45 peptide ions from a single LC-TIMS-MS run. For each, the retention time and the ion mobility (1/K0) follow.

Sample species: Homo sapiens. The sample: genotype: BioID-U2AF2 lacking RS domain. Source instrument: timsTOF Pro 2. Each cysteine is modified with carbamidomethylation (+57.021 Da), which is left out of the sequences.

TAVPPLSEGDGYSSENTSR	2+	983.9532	52.6	1.121
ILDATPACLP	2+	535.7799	73.5	0.873
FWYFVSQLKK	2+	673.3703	71.0	1.010
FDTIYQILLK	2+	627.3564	90.6	0.944
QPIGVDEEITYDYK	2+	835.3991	63.6	1.079
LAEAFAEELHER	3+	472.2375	56.1	0.832
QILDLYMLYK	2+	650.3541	87.2	0.972
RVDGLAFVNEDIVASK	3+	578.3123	69.8	0.903
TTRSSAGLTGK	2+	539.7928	53.4	0.892
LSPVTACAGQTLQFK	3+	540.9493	64.1	0.850
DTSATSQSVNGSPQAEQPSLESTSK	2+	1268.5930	47.1	1.281
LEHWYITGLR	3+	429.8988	62.3	0.762
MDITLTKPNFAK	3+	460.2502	59.8	0.838
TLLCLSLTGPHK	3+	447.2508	64.2	0.801
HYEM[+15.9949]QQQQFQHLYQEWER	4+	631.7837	62.2	0.931
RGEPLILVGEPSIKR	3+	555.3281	57.0	0.920
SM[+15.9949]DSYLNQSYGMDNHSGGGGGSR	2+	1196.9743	44.1	1.235
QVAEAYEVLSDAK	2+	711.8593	60.3	1.013
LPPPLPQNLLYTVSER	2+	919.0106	88.8	1.152
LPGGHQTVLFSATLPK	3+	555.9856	65.5	0.880
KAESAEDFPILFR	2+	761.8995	72.1	1.074
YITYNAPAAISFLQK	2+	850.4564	81.9	1.104
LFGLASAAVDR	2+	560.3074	66.2	0.915
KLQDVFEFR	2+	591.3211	62.3	0.939
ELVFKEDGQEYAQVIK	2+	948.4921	65.2	1.137
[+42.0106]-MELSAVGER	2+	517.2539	66.3	0.885
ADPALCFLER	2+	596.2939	71.1	0.909
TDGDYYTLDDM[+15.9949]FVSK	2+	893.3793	68.7	1.109
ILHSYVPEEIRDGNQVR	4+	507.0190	50.3	0.825
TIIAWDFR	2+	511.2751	75.2	0.874
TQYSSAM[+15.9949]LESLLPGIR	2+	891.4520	83.3	1.096
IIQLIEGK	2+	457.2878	56.5	0.831
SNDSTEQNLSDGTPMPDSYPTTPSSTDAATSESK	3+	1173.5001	61.1	1.079
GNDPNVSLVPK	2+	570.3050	48.9	0.918
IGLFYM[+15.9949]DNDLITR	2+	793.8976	80.4	1.059
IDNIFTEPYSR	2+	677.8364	65.7	0.998
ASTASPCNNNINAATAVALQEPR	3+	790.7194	61.7	1.061
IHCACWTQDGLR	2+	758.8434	43.8	1.044
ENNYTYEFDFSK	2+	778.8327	66.3	1.068
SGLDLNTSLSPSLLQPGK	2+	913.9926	82.3	1.134
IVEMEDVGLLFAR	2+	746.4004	90.7	1.036
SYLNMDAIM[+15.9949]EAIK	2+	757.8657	80.5	1.037
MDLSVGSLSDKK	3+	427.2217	52.4	0.784
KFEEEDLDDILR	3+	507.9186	69.5	0.803
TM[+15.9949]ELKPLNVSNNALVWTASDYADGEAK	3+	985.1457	79.3	1.088